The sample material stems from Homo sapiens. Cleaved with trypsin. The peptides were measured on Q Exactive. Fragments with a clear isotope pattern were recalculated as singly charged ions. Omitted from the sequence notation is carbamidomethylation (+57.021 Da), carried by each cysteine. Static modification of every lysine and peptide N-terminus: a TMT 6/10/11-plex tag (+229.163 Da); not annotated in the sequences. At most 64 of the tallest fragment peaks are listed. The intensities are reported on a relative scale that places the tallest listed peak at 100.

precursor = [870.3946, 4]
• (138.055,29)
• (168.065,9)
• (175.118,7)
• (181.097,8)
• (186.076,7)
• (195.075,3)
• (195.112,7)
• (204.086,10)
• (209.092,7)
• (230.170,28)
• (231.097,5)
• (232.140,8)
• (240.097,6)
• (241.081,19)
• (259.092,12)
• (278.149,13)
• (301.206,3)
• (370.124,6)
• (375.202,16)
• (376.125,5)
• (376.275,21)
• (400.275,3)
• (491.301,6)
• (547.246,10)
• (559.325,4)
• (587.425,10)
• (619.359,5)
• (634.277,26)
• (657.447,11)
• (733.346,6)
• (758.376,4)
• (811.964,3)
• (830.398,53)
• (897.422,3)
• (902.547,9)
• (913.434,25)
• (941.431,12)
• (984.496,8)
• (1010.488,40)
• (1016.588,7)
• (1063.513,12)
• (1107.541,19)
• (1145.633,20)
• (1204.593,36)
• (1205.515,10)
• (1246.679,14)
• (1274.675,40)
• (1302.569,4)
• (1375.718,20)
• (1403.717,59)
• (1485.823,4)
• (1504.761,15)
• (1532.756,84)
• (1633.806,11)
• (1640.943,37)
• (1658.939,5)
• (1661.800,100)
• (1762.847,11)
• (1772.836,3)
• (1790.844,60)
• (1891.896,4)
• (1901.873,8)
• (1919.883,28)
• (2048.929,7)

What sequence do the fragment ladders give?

Precursor m/z 870.3946 at 4+ works out to 3477.549 Da neutral mass.

Start at 19.018 (water plus a proton) and follow the y series from the C-terminus:
y1 175.118: +156.100 = R
y2 232.140: +57.022 = G
y ion 547.246: +315.106 = possibly E + W (order not shown)
y ion 634.277: +87.031 = S
y ion 733.346: +99.069 = V
y ion 830.398: +97.052 = P
y ion 1205.515: +375.117 = an open gap
y ion 1302.569: +97.054 = P
Mass difference, last y ion to MH+: 2175.99 = an open gap

b ions in order from the N-terminus, measured from a proton (1.007):
b1 587.425: +586.418 = K(+229.16) with the terminal +229.16
b3 902.547: +315.122 = possibly E + W (order not shown)
b4 1016.588: +114.041 = N
b5 1145.633: +129.045 = E
b6 1274.675: +129.042 = E
b7 1403.717: +129.042 = E
b8 1532.756: +129.039 = E
b9 1661.800: +129.044 = E
b10 1790.844: +129.044 = E
b11 1919.883: +129.039 = E
b12 2048.929: +129.046 = E

Across the two ladders, b 2048.929 to the complement of y 1302.569: 128.07 = Q

So far the sequence reads K<gap 315.122>NEEEEEEEEQP<gap 375.117>PVS<gap 315.106>GR, with masses in place of the unread parts.

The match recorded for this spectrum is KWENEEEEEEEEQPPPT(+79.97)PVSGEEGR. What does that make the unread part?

Gap 315.122 -> WE (315.122)
Gap 375.117 -> PPT(+79.97) (375.120)
Gap 315.106 -> GEE (315.107)
The whole peptide comes to 3477.550 Da, against 3477.549 measured.

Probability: 99%
Peak assignments:
ion	m/z
y1	175.12
y2	232.14
y3++	181.10
y5	547.25
y6	634.28
y7	733.35
y8	830.40
y11	1205.52
y12	1302.57
b1	587.43
b3	902.55
b4	1016.59
b5	1145.63
b6	1274.68
b7	1403.72
b8	1532.76
b9	1661.80
b10	1790.84
b11	1919.88
b12	2048.93
y9-H3PO4	913.43
y10-H3PO4	1010.49
y11-H3PO4	1107.54
y12-H3PO4	1204.59
b8-NH3++	758.38
b10-H2O	1772.84
b11-H2O	1901.87
a6	1246.68
a7	1375.72
a8	1504.76
a9	1633.81
a10	1762.85
a11	1891.90
int PP	195.11
int EE-CO	231.10
int EE-H2O	241.08
int EE	259.09
int PPT(+79.97)	376.13
tag ion	230.17